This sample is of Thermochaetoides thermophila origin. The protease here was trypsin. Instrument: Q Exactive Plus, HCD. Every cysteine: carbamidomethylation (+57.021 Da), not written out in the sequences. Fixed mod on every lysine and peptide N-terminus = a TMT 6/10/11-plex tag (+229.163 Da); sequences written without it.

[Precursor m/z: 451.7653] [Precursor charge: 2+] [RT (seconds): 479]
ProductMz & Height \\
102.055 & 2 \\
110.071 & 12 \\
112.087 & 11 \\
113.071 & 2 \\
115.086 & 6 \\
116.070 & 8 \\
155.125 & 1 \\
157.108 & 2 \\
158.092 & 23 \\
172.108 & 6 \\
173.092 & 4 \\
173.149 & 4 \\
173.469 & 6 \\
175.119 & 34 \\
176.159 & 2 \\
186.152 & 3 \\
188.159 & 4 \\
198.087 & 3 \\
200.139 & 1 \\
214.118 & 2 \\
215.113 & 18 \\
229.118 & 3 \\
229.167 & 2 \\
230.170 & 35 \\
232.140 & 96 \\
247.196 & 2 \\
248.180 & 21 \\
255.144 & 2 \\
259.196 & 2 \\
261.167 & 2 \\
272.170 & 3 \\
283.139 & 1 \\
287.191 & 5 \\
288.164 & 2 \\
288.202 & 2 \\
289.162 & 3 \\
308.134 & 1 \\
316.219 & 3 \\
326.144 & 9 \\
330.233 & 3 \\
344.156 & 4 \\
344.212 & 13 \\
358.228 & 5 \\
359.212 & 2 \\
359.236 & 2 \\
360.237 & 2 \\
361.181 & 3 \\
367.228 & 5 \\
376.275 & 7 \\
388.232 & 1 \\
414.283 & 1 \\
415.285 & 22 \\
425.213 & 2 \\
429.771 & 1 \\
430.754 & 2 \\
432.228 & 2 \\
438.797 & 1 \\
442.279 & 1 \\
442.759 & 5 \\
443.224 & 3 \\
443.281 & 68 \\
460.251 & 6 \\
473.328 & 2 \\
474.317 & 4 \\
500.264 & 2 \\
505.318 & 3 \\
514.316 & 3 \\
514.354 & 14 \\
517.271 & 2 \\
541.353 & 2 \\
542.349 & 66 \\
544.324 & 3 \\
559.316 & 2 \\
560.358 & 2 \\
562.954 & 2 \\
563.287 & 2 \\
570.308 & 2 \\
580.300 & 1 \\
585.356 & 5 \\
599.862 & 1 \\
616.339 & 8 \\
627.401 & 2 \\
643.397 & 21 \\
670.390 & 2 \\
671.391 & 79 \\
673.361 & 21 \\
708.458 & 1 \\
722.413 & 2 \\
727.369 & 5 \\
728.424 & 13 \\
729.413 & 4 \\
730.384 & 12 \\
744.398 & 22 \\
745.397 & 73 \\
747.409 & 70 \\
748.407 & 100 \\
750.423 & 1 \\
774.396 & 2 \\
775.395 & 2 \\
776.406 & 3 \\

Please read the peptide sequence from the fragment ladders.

The precursor sits at m/z 451.7653 with charge 2+, so the neutral mass is 901.516 Da.

For the y series, read from the C-terminus and start from water plus a proton (19.018):
y1 175.119: +156.101 = R
y2 232.140: +57.021 = G
y3 361.181: +129.041 = E
y4 460.251: +99.070 = V
y5 559.316: +99.065 = V
y6 616.339: +57.023 = G
Delta (MH+ - last y): 286.18 = G with the terminal +229.16

b series (read from the N-terminus; start 1.007, a proton):
b1 287.191: +286.184 = G with the terminal +229.16
b2 344.212: +57.021 = G
b3 443.281: +99.069 = V
b4 542.349: +99.068 = V
b5 671.391: +129.042 = E
(MH+ - H2O) less the final b ion: 213.12 = possibly G + R, or N + V (order not shown)

Match = GGVVEGR, mass (calc.) = 901.518 Da.

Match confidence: confident, 99%
Interpreted peaks: immonium E at 102.055; immonium R-NH3 at 112.087; y1-H2O+ at 157.108; y1-NH3+ at 158.092; y1+ at 175.119; y2-NH3+ at 215.113; int(VE) at 229.118; intact tag at 230.170; y2+ at 232.140; a1+ at 259.196; b1+ at 287.191; a2+ at 316.219; y3-NH3+ at 344.156; b2+ at 344.212; y3+ at 361.181; a3+ at 415.285; precursor-H2O++ at 442.759; y4-NH3+ at 443.224; b3+ at 443.281; y4+ at 460.251; a4+ at 514.354; b4+ at 542.349; y5+ at 559.316; y6+ at 616.339; a5+ at 643.397; b5+ at 671.391